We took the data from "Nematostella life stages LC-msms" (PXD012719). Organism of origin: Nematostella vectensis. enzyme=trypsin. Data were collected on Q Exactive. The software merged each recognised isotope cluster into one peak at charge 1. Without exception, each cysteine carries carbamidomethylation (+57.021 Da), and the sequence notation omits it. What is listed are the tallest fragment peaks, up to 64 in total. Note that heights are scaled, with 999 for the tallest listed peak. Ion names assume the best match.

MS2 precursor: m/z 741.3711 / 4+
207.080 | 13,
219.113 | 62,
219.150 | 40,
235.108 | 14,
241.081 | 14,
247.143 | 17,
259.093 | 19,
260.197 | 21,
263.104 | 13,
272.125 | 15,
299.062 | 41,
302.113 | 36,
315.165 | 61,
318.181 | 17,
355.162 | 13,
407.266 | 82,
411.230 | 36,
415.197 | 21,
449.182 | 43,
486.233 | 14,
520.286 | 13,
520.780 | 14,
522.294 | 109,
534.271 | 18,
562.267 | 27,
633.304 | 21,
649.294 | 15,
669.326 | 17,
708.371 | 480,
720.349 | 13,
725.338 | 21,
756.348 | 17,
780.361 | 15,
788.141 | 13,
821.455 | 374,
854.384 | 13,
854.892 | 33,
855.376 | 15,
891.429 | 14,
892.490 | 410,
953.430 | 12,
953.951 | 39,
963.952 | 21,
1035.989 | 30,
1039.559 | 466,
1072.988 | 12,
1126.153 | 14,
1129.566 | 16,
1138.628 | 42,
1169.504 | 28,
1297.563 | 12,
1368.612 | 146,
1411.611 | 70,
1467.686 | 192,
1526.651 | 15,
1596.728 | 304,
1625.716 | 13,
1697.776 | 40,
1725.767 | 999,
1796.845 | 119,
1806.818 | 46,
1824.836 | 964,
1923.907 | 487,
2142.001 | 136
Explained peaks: {"y2 +LK": 260.197, "y3 +F": 407.266, "y4 +D": 522.294, "y5 +W": 708.371, "y6 +I": 821.455, "y6(2+)": 411.230, "y7 +A": 892.490, "y8 +F": 1039.559, "y8(2+)": 520.286, "y9 +V": 1138.628, "b3 +AKD": 315.165, "b7": 756.348, "b11(2+)": 649.294, "b12 +A": 1368.612, "b13 +V": 1467.686, "b14 +E": 1596.728, "b15 +E": 1725.767, "b16 +V": 1824.836, "b17 +V": 1923.907, "b18(2+) +F": 1035.989, "b19 +A": 2142.001, "b13-18(2+)": 725.338, "b15-18(2+)": 854.384, "b16-18": 1806.818, "b17-17(2+)": 953.951, "a15": 1697.776, "a16": 1796.845, "internal FA": 219.113, "internal VF-28": 219.150, "internal DF-28": 235.108, "internal EE-18": 241.081, "internal VF": 247.143, "internal EE": 259.093, "internal DF": 263.104, "internal WD": 302.113, "internal VFA": 318.181, "internal PQE": 355.162, "internal IWD": 415.197, "internal WDF": 449.182, "internal AIWD": 486.233, "internal IWDF": 562.267}
Possible identities: {"AKDPQESEFHQAVEEVVFAIWDFLK": 0.99}
Modified residues: none; Formula: C138H200N32O41; Error: +0.1 ppm; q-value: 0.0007; Organism: Nematostella vectensis; Measured neutral mass: 2961.455 Da; Order not shown by the fragments: A1-D3, P4-S7, E8-Q11, L24-K25